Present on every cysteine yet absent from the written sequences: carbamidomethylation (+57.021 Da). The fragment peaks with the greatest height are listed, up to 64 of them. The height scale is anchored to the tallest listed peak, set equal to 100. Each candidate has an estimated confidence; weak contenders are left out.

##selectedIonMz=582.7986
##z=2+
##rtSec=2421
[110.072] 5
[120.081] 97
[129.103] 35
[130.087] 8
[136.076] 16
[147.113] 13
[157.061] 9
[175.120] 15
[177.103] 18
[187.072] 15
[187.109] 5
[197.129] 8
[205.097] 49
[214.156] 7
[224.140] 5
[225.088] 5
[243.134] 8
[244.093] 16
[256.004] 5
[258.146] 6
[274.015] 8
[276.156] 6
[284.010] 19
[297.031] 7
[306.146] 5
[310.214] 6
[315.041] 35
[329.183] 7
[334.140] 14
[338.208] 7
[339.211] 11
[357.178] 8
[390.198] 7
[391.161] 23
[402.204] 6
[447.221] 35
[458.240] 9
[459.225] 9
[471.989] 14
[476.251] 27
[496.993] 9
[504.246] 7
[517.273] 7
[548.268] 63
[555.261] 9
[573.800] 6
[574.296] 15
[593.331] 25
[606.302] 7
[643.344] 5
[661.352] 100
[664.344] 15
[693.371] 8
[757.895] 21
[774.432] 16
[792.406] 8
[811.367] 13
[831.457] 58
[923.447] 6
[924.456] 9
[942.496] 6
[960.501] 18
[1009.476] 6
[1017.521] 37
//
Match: FGEGILTGNEK
Est. probability: 99%
Alternative assignments: n/a
Elemental formula: C51H81N13O18 | Precursor mass error: +0.3 ppm | Source protein: Keratin, type I cuticular Ha5 (KRT35, Q92764) | Location: 88-98 | Observed mass: 1163.583 Da | Residues the ladder does not order: none
Ions assigned:
- y1 +K, 147.11
- y2 +E, 276.16
- y3 +N, 390.20
- y4 +G, 447.22
- y5 +T, 548.27
- y6 +L, 661.35
- y7 +I, 774.43
- y8 +G, 831.46
- y9 +E, 960.50
- y10 +G, 1017.52
- b2 +FG, 205.10
- b3 +E, 334.14
- b4 +G, 391.16
- b5 +I, 504.25
- y1-H2O, 129.10
- y1-NH3, 130.09
- y2-H2O, 258.15
- y6-H2O, 643.34
- y9-H2O, 942.50
- a2, 177.10
- a3, 306.15
- a5, 476.25
- precursor-H2O(2+), 573.80
- internal GE, 187.07
- internal NE, 244.09
- internal GEGI, 357.18
- imm F, 120.08

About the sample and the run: The sample was sourced from Homo sapiens. The experiment used HCD for fragmentation.